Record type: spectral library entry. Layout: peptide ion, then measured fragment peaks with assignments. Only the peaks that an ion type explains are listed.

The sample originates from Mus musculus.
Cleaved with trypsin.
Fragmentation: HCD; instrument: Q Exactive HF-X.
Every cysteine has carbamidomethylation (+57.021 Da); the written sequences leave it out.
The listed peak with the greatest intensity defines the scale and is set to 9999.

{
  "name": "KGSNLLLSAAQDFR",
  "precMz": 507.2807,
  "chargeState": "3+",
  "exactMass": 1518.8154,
  "mass_to_charge": [120.081,175.120,274.135,307.187,322.188,387.199,398.240,437.214,472.289,483.258,500.283,548.250,565.273,585.372,596.343,613.368,636.309,707.348,726.449,794.379,813.482,884.523,907.461],
  "abundance": [2519,2091,1142,1080,9999,1289,1393,3047,989,2214,8394,1388,5349,1264,1246,8002,7809,3972,2323,8787,1105,1109,3525],
  "ann": ["immonium F","y1","y4-H2O²⁺","b6²⁺","y2","b4","b8-H2O²⁺","y3","a5","b5-NH3","b5","y4-NH3","y4","a6","b6-NH3","b6","y5","y6","b7","y7","b8","b9","y8"]
}
Est. probability: 99%